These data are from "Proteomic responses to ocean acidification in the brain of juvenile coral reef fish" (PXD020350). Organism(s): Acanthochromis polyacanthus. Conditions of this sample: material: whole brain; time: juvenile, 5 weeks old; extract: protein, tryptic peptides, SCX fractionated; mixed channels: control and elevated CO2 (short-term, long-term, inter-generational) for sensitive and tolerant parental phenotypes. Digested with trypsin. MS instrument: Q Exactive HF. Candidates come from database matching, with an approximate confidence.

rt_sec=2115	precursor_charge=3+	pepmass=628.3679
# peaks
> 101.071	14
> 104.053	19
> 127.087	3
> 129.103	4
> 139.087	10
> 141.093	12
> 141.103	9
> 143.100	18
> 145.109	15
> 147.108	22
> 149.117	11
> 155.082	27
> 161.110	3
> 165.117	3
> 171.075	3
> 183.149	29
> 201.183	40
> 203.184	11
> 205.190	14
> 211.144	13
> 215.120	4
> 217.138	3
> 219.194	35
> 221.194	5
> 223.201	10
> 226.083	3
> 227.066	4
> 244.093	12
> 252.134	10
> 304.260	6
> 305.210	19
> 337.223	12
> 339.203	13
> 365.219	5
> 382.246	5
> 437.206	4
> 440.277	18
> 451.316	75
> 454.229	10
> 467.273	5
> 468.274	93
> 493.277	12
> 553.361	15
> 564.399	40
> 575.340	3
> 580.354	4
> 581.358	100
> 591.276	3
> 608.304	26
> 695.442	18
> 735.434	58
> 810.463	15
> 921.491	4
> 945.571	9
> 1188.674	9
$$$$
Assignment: [+304.2054]-YLPGPLQDMLK[+304.2054]
Posterior probability: 99%
PTMs: an iTRAQ 8-plex tag on the N-terminus and an iTRAQ 8-plex tag on K11
Theoretical neutral mass: 1882.0848 Da
Error: -1.5 ppm
Matched intensity: 70%
Backbone bonds with an ion: 8 of 10
Ion assignments: 451.316 y1; 564.399 y2; 695.442 y3; 810.463 y4; 468.274 b1; 581.358 b2; 735.434 b4; 945.571 b6; 1188.674 b8; 921.491 y5-NH3; 440.277 a1; 553.361 a2; 127.087 internal PG-CO; 155.082 internal PG; 183.149 internal LP-CO; 211.144 internal LP; 244.093 internal QD; 252.134 internal PGP; 339.203 internal PLQ; 365.219 internal LPGP; 454.229 internal PLQD; 493.277 internal PGPLQ; 608.304 internal PGPLQD; 101.071 Imm-Q; 104.053 Imm-M; 305.210 intact tag